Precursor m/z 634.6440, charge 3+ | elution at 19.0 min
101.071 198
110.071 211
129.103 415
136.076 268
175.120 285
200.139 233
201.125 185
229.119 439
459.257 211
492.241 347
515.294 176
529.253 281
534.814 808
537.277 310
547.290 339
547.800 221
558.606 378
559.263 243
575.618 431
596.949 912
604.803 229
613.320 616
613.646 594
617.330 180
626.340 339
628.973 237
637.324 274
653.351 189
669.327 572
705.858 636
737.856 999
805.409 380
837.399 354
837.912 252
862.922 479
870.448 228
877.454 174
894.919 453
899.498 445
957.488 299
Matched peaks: 547.29 is y8++, 604.80 is y9++, 669.33 is y10++, 737.86 is y11++, 837.40 is y13++, 558.61 is y13+++, 894.92 is y14++, 596.95 is y14+++, 229.12 is b2+, 515.29 is y8-CH4SO++, 637.32 is y10-CH4SO++, 705.86 is y11-CH4SO++, 805.41 is y13-CH4SO++, 862.92 is y14-CH4SO++, 201.13 is a2+, 628.97 is parent-NH3+++, 101.07 is imm. Q, 110.07 is imm. H
Likeliest peptide: IDAQHEDAFRFM[+15.9949]HRI (fairly high, 90%)
Modifications: oxidation on M12
Elemental formula: C83H124N26O24S
Precursor error: +5.2 ppm
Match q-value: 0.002
Protein: UPF0237 protein SAMN02745219_00113 (SAMN02745219_00113, A0A1M6AEG9)
Protein positions: 83-97
Neutral mass: 1900.910 Da

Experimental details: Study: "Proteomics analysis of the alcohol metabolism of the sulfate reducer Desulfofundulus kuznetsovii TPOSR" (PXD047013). The biological material was derived from Desulfofundulus sp. TPOSR. Experimental condition: strain: TPOSR (DSM 110707); genome: GCF_011393055.1; material: cells; treatment: lactate (20 mM) as electron donor; time: mid-exponential phase. The enzyme used for digestion was trypsin. The instrument in this experiment was Orbitrap Exploris 480; ions were fragmented by HCD.